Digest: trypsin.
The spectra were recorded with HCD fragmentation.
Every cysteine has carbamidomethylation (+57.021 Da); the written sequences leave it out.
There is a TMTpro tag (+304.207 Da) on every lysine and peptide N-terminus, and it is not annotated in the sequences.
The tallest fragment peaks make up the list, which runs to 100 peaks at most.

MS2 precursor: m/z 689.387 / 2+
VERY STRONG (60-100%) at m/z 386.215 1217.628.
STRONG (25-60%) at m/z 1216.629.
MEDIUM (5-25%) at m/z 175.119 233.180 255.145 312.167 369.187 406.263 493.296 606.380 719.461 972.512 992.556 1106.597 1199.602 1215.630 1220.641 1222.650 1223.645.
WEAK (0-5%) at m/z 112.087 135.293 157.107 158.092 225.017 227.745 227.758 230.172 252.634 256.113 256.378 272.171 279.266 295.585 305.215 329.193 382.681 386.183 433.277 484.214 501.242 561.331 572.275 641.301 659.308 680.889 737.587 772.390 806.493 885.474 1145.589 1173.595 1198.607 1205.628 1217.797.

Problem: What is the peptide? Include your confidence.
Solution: TSLLSADGGPR
How sure: 0.99

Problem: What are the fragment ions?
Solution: 112.087 is R-NH3 immonium; 157.107 is y1-H2O; 158.092 is y1-NH3; 175.119 is y1; 255.145 is y2-NH3; 272.171 is y2; 305.215 is cleaved tag; 312.167 is y3-NH3; 329.193 is y3; 369.187 is y4-NH3; 386.215 is y4; 406.263 is b1; 484.214 is y5-NH3; 493.296 is b2; 501.242 is y5; 572.275 is y6; 606.380 is b3; 641.301 is y7-H2O; 659.308 is y7; 719.461 is b4; 772.390 is y8; 806.493 is b5; 885.474 is y9; 972.512 is y10; 992.556 is b7; 1106.597 is b9

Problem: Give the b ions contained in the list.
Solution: b1, b2, b3, b4, b5, b7 and b9.

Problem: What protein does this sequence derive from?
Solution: Suppressor APC domain-containing protein 2 (SAPCD2, Q86UD0), residues 93 to 103.

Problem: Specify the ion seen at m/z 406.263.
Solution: At m/z 406.263: b1, corresponding to the first residue (T), charge 1+.

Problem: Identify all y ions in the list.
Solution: y1, y2, y3, y4, y5, y6, y7, y8, y9 and y10.